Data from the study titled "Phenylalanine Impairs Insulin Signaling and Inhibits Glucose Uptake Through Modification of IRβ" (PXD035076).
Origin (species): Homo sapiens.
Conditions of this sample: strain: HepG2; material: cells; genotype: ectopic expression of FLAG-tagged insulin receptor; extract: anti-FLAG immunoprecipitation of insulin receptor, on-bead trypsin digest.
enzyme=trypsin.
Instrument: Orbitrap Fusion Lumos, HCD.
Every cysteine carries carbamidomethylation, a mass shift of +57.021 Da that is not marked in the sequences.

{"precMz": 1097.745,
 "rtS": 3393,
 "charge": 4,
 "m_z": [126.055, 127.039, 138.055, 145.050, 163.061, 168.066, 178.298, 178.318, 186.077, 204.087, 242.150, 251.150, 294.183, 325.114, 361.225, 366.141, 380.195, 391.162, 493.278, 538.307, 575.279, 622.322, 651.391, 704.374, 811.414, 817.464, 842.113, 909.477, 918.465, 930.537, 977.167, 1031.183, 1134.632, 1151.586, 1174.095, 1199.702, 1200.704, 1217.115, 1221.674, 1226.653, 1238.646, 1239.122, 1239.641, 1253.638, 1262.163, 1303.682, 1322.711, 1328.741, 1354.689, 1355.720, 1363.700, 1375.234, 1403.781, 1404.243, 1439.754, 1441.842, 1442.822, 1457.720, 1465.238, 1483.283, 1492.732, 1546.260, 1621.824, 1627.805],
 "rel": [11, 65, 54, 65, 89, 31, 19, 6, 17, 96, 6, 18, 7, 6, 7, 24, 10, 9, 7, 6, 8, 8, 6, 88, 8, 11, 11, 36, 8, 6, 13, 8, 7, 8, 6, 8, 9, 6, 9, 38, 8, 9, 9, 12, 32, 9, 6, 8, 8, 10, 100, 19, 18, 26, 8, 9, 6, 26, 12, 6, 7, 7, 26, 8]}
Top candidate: LHELEN[Glycan:HexNAc2Hex9]CSVIEGHLQILLMFK
Estimated probability: 90%
Next best: none
Modified residues: an N-glycan of composition HexNAc2Hex9 on N6; Elemental formula: C183H299N31O87S2; Calculated mass: 4386.9367 Da; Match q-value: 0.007; Protein's organism: Homo sapiens; Measured neutral mass: 4386.951 Da
Annotation: 294.183 (y2) | 538.307 (y4) | 651.391 (y5) | 1199.702 (y10) | 1328.741 (y11) | 1441.842 (y12) | 251.150 (b2) | 380.195 (b3) | 493.278 (b4) | 622.322 (b5) | 138.055 (ox HexNAc fragment) | 168.066 (ox HexNAc-2H2O) | 186.077 (ox HexNAc-H2O) | 204.087 (ox HexNAc) | 366.141 (ox HexHexNAc) | 909.477 (Y1(3+)) | 977.167 (Y2(3+)) | 1031.183 (Y3(3+)) | 1262.163 (Y0(2+)) | 1363.700 (Y1(2+)) | 1465.238 (Y2(2+)) | 1546.260 (Y3(2+)) | 242.150 (internal LQ) | 1200.704 (y10+i)